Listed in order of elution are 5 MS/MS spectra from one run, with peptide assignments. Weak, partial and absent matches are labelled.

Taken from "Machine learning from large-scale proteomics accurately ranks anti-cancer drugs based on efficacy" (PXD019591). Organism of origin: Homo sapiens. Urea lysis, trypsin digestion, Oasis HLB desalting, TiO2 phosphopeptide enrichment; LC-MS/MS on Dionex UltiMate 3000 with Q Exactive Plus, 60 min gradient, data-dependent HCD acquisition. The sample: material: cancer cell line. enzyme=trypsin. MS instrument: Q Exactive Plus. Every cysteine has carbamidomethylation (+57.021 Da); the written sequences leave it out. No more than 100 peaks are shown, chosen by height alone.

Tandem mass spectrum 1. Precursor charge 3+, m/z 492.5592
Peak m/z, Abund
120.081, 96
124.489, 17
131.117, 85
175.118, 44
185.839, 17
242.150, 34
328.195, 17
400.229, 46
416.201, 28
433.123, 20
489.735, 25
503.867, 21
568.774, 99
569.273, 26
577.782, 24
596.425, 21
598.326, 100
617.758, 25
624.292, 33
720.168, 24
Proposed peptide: LQSASSHS(ph)PTPQR
Posterior probability: 55%
Lower-ranked matches: LQSASS(ph)HSPTPQR, 15%; LQSAS(ph)SHSPTPQR, 15%; other, 15%
The fragments leave the site open.
Observed mass: 1474.656 Da
Marked peaks for the leading candidate: [(175.118, "y(1)+"), (400.229, "y(3)+"), (598.326, "y(5)+"), (617.758, "y(11)++"), (242.150, "b(2)+"), (568.774, "y(11)-H3PO4++"), (489.735, "b(10)-H3PO4++"), (569.273, "y(11)-H3PO4++ isotope")]

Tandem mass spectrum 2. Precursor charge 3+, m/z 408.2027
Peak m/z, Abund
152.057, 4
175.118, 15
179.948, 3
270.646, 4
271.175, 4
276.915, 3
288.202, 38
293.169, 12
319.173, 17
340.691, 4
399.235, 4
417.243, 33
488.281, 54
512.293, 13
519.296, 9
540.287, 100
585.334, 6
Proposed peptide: SGRLS(ph)GPAELR
Posterior probability: 75%
Lower-ranked matches: S(ph)GRLSGPAELR, 20%
The fragments leave the site open.
Protein match: Melanoma inhibitory activity protein 2 (MIA2, Q96PC5); Location: 1239-1249; Observed mass: 1221.586 Da
Marked peaks for the leading candidate: [(175.118, "y(1)+"), (288.202, "y(2)+"), (417.243, "y(3)+"), (488.281, "y(4)+"), (585.334, "y(5)+"), (293.169, "y(5)++"), (271.175, "y(2)-NH3+"), (399.235, "y(3)-H2O+"), (519.296, "y(10)-H3PO4++"), (540.287, "b(6)-H3PO4+"), (270.646, "b(6)-H3PO4++"), (319.173, "b(7)-H3PO4++")]

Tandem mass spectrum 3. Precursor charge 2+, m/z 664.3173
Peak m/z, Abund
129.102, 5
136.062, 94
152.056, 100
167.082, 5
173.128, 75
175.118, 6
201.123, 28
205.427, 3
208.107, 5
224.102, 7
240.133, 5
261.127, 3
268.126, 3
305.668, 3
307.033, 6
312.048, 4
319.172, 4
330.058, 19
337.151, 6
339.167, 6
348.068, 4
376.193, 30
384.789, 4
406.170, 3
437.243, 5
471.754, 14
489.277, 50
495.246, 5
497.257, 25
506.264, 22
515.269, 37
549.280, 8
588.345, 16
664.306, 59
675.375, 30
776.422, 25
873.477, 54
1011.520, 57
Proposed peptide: SLSS(ph)PTSVLGGSR
Posterior probability: 98%
Lower-ranked matches: nothing close
Formula: C51H91N16O23P; Protein match: Pericentrin (PCNT, O95613); Location: 2189-2201; Observed mass: 1326.620 Da
Marked peaks: [(175.118, "y(1)+"), (319.172, "y(3)+"), (376.193, "y(4)+"), (489.277, "y(5)+"), (588.345, "y(6)+"), (675.375, "y(7)+"), (776.422, "y(8)+"), (873.477, "y(9)+"), (437.243, "y(9)++"), (201.123, "b(2)+"), (471.754, "y(10)-H3PO4++"), (515.269, "y(11)-H3PO4++"), (173.128, "a(2)+")]

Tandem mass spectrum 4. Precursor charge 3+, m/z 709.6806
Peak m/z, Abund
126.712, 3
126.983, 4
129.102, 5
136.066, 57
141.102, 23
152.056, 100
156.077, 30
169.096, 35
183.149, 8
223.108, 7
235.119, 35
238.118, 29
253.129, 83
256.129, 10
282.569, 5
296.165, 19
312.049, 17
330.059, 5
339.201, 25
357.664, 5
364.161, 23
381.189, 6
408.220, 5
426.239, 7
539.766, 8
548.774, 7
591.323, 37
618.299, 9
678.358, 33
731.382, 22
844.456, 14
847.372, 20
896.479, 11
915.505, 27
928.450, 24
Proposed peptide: T(ph)SSIHQLIAPASYSPIQPH
Posterior probability: 40%
Lower-ranked matches: TS(ph)SIHQLIAPASYSPIQPH, 30%; TSS(ph)IHQLIAPASYSPIQPH, 20%
The fragments leave the site open.
Protein match: Polyhomeotic-like protein 3 (PHC3, Q8NDX5); Location: 285-303; Observed mass: 2126.020 Da
Marked peaks for the leading candidate: [(156.077, "y(1)+"), (253.129, "y(2)+"), (381.189, "y(3)+"), (591.323, "y(5)+"), (296.165, "y(5)++"), (678.358, "y(6)+"), (928.450, "y(8)+"), (548.774, "y(10)++"), (847.372, "b(7)+"), (235.119, "y(2)-H2O+"), (364.161, "y(3)-NH3+"), (539.766, "y(10)-H2O++"), (238.118, "int. PAS-H2O"), (256.129, "int. PAS"), (339.201, "int. PIQ")]

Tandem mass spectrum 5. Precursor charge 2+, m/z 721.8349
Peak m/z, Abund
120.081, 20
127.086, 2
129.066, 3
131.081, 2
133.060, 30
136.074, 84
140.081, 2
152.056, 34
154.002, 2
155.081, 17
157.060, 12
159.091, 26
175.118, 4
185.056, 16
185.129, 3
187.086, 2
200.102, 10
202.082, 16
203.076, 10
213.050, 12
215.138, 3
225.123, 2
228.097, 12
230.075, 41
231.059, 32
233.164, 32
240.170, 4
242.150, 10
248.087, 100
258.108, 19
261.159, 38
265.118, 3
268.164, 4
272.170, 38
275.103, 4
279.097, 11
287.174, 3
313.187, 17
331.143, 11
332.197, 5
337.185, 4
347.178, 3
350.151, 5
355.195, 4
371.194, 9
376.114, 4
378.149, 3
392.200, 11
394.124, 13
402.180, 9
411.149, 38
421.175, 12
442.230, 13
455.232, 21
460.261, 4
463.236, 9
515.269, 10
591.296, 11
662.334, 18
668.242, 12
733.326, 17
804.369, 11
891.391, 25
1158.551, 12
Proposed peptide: LFMAQALQEYN(deam)N
Posterior probability: 95%
Lower-ranked matches: nothing close
Formula: C64H95N15O21S; Protein match: Eukaryotic translation initiation factor 3 subunit H (EIF3H, O15372); Location: 341-352; Observed mass: 1441.655 Da
Marked peaks: [(133.060, "y(1)+"), (248.087, "y(2)+"), (411.149, "y(3)+"), (261.159, "b(2)+"), (392.200, "b(3)+"), (463.236, "b(4)+"), (591.296, "b(5)+"), (662.334, "b(6)+"), (230.075, "y(2)-H2O+"), (231.059, "y(2)-NH3+"), (394.124, "y(3)-NH3+"), (233.164, "a(2)+"), (185.129, "int. AL"), (200.102, "int. AQ"), (242.150, "int. LQ"), (258.108, "int. QE"), (279.097, "int. YN(deam)"), (313.187, "int. QAL"), (331.143, "int. MAQ"), (350.151, "int. FMA"), (371.194, "int. LQE"), (402.180, "int. MAQA"), (442.230, "int. ALQE"), (120.081, "Imm-F"), (136.074, "Imm-Y")]